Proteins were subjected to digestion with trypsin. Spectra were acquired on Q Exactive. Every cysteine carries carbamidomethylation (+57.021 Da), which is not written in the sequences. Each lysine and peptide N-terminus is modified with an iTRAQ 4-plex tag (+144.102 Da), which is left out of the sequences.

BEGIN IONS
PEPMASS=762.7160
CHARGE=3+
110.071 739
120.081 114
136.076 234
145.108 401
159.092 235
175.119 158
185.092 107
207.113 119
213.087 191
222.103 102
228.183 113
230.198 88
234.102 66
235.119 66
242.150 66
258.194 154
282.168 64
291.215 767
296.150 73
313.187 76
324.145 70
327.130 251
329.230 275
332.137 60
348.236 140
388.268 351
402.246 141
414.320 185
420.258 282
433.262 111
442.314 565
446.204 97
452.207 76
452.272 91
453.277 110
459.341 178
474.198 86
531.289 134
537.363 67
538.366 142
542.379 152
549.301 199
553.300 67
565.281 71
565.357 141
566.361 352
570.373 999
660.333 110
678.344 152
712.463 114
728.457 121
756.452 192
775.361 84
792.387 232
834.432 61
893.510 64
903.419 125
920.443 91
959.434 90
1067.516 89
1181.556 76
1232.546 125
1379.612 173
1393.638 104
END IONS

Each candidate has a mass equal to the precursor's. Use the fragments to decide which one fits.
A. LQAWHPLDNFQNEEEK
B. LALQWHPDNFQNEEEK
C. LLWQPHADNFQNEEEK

Selected: B, LALQWHPDNFQNEEEK. A count of matched b and y ions gives 10 for A, 16 for B and 10 for C.

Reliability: 0.99
Ions assigned: 291.215 (y1+); 420.258 (y2+); 549.301 (y3+); 678.344 (y4+); 792.387 (y5+); 920.443 (y6+); 1067.516 (y7+); 1181.556 (y8+); 1393.638 (y10+); 258.194 (b1+); 329.230 (b2+); 442.314 (b3+); 570.373 (b4+); 756.452 (b5+); 893.510 (b6+); 553.300 (b8++); 402.246 (y2-H2O+); 531.289 (y3-H2O+); 660.333 (y4-H2O+); 775.361 (y5-NH3+); 903.419 (y6-NH3+); 230.198 (a1+); 414.320 (a3+); 542.379 (a4+); 728.457 (a5+); 185.092 (internal-PD-CO); 213.087 (internal-PD); 235.119 (internal-HP); 242.150 (internal-LQ); 296.150 (internal-WH-CO); 313.187 (internal-ALQ); 324.145 (internal-WH); 327.130 (internal-PDN); 452.207 (internal-QWH); 474.198 (internal-PDNF); 110.071 (immonium H); 120.081 (immonium F); 159.092 (immonium W); 145.108 (cleaved tag)